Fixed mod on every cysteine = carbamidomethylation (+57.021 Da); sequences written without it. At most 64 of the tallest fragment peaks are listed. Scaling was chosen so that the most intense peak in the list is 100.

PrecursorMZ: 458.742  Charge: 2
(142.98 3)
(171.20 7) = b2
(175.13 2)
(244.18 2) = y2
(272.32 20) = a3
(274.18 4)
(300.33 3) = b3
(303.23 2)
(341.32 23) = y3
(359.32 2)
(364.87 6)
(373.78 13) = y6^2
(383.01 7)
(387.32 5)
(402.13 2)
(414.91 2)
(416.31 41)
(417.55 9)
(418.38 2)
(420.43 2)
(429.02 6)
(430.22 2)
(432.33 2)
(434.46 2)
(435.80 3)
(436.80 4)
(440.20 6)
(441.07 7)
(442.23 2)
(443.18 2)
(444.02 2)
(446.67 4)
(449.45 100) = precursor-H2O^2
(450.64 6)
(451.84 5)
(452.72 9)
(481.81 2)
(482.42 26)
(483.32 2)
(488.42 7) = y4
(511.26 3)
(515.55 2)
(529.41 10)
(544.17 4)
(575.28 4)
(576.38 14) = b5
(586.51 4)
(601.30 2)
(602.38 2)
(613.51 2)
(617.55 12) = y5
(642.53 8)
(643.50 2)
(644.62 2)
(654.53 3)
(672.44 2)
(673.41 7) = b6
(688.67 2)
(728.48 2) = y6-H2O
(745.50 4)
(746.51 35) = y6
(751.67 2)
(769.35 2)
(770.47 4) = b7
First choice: GLEEFPPK
Confidence in the match: 0.99
Matched intensity: 50%
Backbone bonds with an ion: 6 of 7
Residues whose order the peaks leave open: G1-L2

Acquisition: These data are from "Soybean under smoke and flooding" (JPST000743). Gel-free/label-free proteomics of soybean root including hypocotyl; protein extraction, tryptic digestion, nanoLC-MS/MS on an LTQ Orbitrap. Experimental condition: organism: Glycine max. enzyme=trypsin. Source instrument: LTQ Orbitrap. MS2 resolution: low (0.5 m/z tolerance).